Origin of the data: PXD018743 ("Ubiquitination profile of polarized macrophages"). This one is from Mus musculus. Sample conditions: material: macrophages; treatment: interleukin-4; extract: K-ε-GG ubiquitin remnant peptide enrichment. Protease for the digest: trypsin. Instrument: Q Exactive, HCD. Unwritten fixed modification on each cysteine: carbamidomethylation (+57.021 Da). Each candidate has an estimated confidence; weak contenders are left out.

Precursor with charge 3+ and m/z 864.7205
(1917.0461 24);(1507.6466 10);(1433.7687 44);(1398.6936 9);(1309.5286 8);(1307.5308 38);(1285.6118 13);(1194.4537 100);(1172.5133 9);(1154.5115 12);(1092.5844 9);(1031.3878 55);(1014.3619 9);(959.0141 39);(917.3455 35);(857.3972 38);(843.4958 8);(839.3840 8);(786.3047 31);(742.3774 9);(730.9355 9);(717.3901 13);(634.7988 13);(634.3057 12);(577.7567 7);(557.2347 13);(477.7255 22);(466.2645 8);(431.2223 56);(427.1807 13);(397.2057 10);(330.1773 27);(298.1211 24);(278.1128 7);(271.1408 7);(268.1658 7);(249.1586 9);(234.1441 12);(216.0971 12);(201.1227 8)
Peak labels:
1194.4537: y9
431.2223: b3
1031.3878: y8
857.3972: b7
1307.5308: y10
917.3455: y7
786.3047: y6
330.1773: b2
477.7255: b8++
1285.6118: b11
634.7988: b11-NH3++
557.2347: y4
427.1807: int. PVDD
634.3057: b11-H2O++
1154.5115: b10-H2O
234.1441: y2
397.2057: y3
1507.6466: y12
1398.6936: b12
1014.3619: y8-NH3
742.3774: b6
1172.5133: b10
839.3840: b7-H2O
201.1227: int. SL
577.7567: b10-H2O++
278.1128: int. YN
Proposed peptides:
  SK[GG]TPVDDPMSLLYNMNDCYSK (high)
Modified residues: a diglycine remnant of ubiquitin on K2
Elemental formula: C109H170N28O39S3
Precursor error: +2.1 ppm
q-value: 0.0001
Source protein: DNA-binding protein inhibitor ID-2 (Id2, P41136)